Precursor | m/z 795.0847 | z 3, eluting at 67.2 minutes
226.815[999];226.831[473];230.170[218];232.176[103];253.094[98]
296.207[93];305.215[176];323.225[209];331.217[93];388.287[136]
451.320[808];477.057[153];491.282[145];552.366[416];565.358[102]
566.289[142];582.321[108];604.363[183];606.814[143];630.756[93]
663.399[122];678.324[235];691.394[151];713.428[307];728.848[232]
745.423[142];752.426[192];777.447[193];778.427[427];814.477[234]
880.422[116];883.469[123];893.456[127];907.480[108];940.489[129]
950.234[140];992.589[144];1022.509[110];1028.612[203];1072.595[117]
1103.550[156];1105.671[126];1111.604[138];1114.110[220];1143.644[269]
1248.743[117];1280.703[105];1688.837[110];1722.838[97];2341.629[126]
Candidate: [+304.2071]-NYIGMGYHDTITPTVIQR
Conf.: firm
Chemical formula: C100[13C]7H168N26[15N]2O31S | Calculated mass: 2382.2327 Da | Precursor mass error: -0.2 ppm | Share of listed intensity explained: 26% | Bonds covered: 11 of 17 | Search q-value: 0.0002 | Protein match: Glycine dehydrogenase (decarboxylating) (gcvP, Q6MPZ6) | Location: 82-99 | Organism: Bdellovibrio bacteriovorus | Measured neutral mass: 2382.232 Da
What each peak is:
  305.215 cleaved tag
  582.321 b_2
  678.324 b_9^2
  713.428 y_6
  728.848 b_10^2
  752.426 b_4
  814.477 y_7
  883.469 b_5
  940.489 b_6
  1028.612 y_9
  1103.550 b_7
  1143.644 y_10
  1280.703 y_11
  1688.837 y_15

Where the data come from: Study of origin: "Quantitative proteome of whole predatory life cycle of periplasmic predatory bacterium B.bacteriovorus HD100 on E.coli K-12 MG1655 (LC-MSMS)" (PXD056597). The sample comes from Bdellovibrio bacteriovorus HD100. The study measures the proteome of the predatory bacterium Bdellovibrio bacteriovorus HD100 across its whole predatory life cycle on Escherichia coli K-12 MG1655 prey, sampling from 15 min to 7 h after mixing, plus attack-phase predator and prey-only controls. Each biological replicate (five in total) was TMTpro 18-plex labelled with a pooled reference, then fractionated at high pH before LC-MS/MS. Sample conditions: strain: HD100 and K-12 MG1655; material: cell pellet; genotype: wild type; medium: Ca/HEPES buffer. For digestion, trypsin was used. Source instrument: Orbitrap Fusion Lumos.